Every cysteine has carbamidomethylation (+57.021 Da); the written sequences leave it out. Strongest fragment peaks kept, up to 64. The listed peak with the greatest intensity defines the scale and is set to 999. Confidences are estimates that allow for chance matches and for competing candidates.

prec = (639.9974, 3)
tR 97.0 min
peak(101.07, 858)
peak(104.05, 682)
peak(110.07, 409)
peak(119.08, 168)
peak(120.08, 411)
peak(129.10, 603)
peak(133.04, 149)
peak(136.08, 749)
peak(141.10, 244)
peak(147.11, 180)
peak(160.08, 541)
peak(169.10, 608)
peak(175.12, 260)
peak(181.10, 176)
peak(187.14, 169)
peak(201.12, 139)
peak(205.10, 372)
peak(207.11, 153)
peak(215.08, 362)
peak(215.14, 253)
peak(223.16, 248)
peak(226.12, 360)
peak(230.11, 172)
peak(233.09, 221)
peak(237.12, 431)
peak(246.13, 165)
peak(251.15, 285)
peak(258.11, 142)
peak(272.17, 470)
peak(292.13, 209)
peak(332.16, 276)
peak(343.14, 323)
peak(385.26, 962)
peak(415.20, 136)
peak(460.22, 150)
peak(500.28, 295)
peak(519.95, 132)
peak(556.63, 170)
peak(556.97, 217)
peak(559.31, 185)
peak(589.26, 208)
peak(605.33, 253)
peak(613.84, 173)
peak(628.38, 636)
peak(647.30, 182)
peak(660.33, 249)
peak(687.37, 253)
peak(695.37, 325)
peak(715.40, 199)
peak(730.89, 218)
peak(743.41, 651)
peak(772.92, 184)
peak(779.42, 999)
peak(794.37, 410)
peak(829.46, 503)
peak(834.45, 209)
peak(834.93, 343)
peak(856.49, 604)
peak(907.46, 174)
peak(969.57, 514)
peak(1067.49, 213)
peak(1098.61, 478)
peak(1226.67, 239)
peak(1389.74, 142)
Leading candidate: MTQPAYQELLDKDIPR
Confidence: 99%
Could also be: none found
Mods: none | Theoretical neutral mass: 1916.9666 Da | Protein match: Pirin (DPMN_106770, A0A9D4QK49) | Position in protein: 99-114
Interpreted peaks: 175.12 is y1+ | 272.17 is y2+ | 385.26 is y3+ | 500.28 is y4+ | 628.38 is y5+ | 743.41 is y6+ | 856.49 is y7+ | 969.57 is y8+ | 1098.61 is y9+ | 1226.67 is y10+ | 613.84 is y10++ | 1389.74 is y11+ | 695.37 is y11++ | 730.89 is y12++ | 779.42 is y13++ | 519.95 is y13+++ | 233.09 is b2+ | 605.33 is y10-NH3++ | 834.45 is y14-H2O++ | 834.93 is y14-NH3++ | 215.08 is b2-H2O+ | 343.14 is b3-H2O+ | 205.10 is a2+ | 141.10 is int(PA-CO) | 169.10 is int(PA) | 226.12 is int(QP) | 230.11 is int(TQ) | 258.11 is int(QE) | 292.13 is int(YQ) | 332.16 is int(PAY) | 460.22 is int(QPAY) | 589.26 is int(PAYQE) | 101.07 is immonium Q | 104.05 is immonium M | 136.08 is immonium Y

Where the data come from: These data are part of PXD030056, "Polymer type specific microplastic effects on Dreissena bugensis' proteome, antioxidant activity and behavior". The sample was taken from Dreissena rostriformis bugensis. Digestive gland lysed in urea/thiourea/CHAPS buffer, sonicated, reduced, alkylated and trypsin-digested in solution; nano-LC on PepMap C18 (50 cm) with 170 min gradient; Q Exactive HF-X data-dependent acquisition, top 15. Sample conditions: material: digestive gland. Digest: trypsin. Acquired on Q Exactive HF-X.